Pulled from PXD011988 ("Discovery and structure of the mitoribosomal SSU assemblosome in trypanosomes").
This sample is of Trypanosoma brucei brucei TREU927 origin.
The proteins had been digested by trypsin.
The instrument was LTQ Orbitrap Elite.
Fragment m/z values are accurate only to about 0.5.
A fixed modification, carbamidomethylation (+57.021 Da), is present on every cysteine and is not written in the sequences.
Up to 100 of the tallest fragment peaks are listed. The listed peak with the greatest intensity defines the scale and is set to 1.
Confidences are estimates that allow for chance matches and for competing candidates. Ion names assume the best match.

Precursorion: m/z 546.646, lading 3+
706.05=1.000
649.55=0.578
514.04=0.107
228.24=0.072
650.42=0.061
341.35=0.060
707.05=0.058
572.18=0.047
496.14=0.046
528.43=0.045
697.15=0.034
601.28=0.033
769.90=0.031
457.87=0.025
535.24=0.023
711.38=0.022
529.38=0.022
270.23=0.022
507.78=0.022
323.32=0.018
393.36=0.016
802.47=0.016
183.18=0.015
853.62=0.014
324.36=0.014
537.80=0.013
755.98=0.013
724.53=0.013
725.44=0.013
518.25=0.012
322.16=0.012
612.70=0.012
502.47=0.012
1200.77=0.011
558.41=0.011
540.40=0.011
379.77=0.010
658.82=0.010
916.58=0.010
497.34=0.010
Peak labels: 228.24 b2, 341.35 b3, 457.87 b8++, 514.04 y13+++ or b9++, 535.24 b5, 572.18 b10++, 601.28 y10++, 649.55 y11++, 697.15 y12-H2O++, 706.05 y12++, 769.90 y13++
Best candidate: VKLPPLHELDVSYK (confidence 99%)
Modified residues: none
Monoisotopic mass: 1636.9188 Da
Share of listed intensity explained: 78%
Bonds covered: 7 of 13
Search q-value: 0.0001
From protein: 3-beta hydroxysteroid dehydrogenase/isomerase domain-containing protein (Tb10.05.0070, Q388N6)
Species: Trypanosoma brucei
Observed mass: 1636.916 Da
Order taken from the database: L6-E8, L9-D10, V11-K14